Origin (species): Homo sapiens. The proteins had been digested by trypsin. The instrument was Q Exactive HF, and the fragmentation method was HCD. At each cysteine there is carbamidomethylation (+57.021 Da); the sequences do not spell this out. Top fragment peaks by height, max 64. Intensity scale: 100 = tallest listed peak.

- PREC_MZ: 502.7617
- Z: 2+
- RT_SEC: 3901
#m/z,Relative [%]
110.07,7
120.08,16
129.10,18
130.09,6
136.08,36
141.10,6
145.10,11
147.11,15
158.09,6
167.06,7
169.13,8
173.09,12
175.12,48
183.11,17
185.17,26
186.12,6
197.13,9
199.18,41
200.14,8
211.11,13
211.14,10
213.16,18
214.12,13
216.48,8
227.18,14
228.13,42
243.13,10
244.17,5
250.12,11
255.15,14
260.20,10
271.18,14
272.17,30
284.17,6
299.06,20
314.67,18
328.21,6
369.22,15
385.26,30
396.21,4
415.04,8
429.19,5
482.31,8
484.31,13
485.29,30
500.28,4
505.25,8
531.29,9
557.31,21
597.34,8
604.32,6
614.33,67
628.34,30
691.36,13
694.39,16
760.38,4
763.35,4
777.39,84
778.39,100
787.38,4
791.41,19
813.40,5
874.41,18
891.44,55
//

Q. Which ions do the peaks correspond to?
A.
175.12,y1
272.17,y2
385.26,y3
500.28,y4
557.31,y5
614.33,y6
777.39,y7
228.13,b2
158.09,y1-NH3
255.15,y2-NH3
874.41,y8-NH3
211.11,b2-NH3
200.14,a2
211.14,internal-IP
136.08,imm(Y)

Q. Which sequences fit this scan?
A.
* INYGGDIPR [0.99]

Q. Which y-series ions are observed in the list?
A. y1, y2, y3, y4, y5, y6 and y7.

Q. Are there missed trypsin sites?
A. There are none.